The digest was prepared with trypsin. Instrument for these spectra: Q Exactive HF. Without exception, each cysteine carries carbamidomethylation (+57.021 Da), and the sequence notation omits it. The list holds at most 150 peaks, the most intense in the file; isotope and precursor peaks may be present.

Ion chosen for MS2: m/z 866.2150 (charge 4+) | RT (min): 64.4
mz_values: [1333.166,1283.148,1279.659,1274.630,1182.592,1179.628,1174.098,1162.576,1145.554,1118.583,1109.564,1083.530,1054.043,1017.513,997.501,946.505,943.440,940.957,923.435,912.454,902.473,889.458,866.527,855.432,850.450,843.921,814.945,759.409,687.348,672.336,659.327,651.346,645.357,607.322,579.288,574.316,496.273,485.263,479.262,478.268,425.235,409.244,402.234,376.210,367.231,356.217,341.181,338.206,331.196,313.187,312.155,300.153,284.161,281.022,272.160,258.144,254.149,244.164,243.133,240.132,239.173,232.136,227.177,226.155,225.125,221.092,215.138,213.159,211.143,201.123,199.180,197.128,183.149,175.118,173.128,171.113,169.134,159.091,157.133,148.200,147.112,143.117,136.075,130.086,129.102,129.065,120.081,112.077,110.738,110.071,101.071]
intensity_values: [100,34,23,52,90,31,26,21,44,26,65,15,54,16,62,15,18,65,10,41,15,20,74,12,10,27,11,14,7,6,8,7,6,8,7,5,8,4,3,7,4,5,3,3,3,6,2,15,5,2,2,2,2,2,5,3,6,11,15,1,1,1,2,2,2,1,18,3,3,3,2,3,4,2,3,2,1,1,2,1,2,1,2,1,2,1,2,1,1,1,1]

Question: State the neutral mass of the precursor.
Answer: Take the m/z, subtract 1.00728, multiply what remains by 4, and you get 3460.831 Da.

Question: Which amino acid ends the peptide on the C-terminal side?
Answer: K (lysine).

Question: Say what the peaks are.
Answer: 101.071 -> immonium Q, 110.071 -> immonium H, 129.102 -> y1-H2O, 130.086 -> y1-NH3, 143.117 -> internal LG-CO, 147.112 -> y1, 171.113 -> internal LG, 173.128 -> internal SL-CO, 201.123 -> internal SL, 215.138 -> a2, 225.125 -> b2-H2O, 226.155 -> y2-H2O, 240.132 -> internal KE-H2O, 243.133 -> b2, 244.164 -> y2, 254.149 -> internal LAS-H2O, 258.144 -> internal KE, 272.160 -> internal LAS, 300.153 -> internal ADL, 313.187 -> y3-H2O, 331.196 -> y3, 338.206 -> b3-H2O, 356.217 -> b3, 402.234 -> y4, 409.244 -> b4-H2O, 496.273 -> b5-H2O, 574.316 -> y6, 645.357 -> y7, 843.921 -> y16(2+), 855.432 -> y24(3+), 902.473 -> y9, 912.454 -> y17(2+), 940.957 -> y18(2+), 997.501 -> y19(2+), 1017.513 -> y10, 1054.043 -> y20(2+), 1109.564 -> y21-NH3(2+), 1145.554 -> y11, 1174.098 -> y22-NH3(2+), 1182.592 -> y22(2+), 1274.630 -> y12, 1333.166 -> y25(2+)

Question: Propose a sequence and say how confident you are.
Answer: EILASLGLTSLEQLIGHADLLEQDKEATAASPK - high, 99%